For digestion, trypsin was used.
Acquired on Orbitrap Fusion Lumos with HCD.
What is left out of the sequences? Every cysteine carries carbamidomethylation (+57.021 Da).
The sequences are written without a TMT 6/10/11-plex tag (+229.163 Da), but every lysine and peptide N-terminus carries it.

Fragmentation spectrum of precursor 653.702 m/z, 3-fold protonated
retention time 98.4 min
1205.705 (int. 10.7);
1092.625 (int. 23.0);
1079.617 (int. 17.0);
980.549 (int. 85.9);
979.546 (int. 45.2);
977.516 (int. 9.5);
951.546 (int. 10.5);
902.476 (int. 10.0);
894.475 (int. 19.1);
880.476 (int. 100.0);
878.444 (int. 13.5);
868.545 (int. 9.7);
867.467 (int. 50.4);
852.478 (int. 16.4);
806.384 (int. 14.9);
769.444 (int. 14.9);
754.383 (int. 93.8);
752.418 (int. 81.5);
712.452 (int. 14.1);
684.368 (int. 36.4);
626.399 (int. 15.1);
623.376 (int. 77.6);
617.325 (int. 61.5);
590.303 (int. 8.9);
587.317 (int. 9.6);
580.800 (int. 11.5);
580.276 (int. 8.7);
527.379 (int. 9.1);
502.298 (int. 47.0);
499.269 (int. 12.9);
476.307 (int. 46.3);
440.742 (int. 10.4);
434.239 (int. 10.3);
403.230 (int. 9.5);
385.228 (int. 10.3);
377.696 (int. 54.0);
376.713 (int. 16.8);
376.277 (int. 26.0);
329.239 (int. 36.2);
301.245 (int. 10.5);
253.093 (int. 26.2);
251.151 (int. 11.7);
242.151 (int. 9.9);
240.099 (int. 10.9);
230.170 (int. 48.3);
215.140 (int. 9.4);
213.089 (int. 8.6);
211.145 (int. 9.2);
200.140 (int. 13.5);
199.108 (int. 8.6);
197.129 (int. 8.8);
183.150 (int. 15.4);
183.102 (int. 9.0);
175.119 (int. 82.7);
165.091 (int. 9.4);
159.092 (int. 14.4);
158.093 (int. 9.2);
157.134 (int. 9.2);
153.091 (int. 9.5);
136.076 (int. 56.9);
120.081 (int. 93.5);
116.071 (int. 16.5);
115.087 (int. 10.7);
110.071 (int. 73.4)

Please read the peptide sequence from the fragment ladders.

Precursor at m/z 653.702 and 3+, hence neutral mass 1958.084 Da.

Reading from the C-terminal end, the y series starts at water plus a proton (19.018):
y1 175.119: +156.101 = R
y3 403.230: +228.111 = possibly D + L/I, or E + V, or M + P
y4 502.298: +99.068 = V
y5 617.325: +115.027 = D
y6 754.383: +137.058 = H
y7 867.467: +113.084 = L/I
y8 980.549: +113.082 = L/I
y9 1079.617: +99.068 = V
From the last y ion to the whole peptide (MH+): 879.47 = a gap that this step does not resolve

b series, read from the N-terminus, starting from a proton (1.007):
b1 329.239: +328.232 = V with the terminal +229.16
b2 476.307: +147.068 = F
b3 623.376: +147.069 = F
b4 752.418: +129.042 = E
b5 880.476: +128.058 = Q
b6 979.546: +99.070 = V
b7 1092.625: +113.079 = L/I
b8 1205.705: +113.080 = L/I

So far the sequence reads VFFEQVLLHDV(228.111 Da)R, with masses in place of the unread parts. Mass does not tell L from I, so L stands for either.

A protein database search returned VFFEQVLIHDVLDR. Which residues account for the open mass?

228.111 = LD (calculated 228.111)
Peptide mass: 1958.083 Da (calculated).

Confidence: 99%
Assigned peaks: 110.071 is Imm-H | 120.081 is Imm-F | 158.093 is y1-NH3 | 175.119 is y1 | 230.170 is cleaved tag | 251.151 is internal-IH | 253.093 is internal-HD | 301.245 is a1 | 329.239 is b1 | 377.696 is y6 2+ | 403.230 is y3 | 434.239 is y7 2+ | 476.307 is b2 | 502.298 is y4 | 617.325 is y5 | 623.376 is b3 | 752.418 is b4 | 754.383 is y6 | 852.478 is a5 | 867.467 is y7 | 880.476 is b5 | 951.546 is a6 | 979.546 is b6 | 980.549 is y8 | 1079.617 is y9 | 1092.625 is b7 | 1205.705 is b8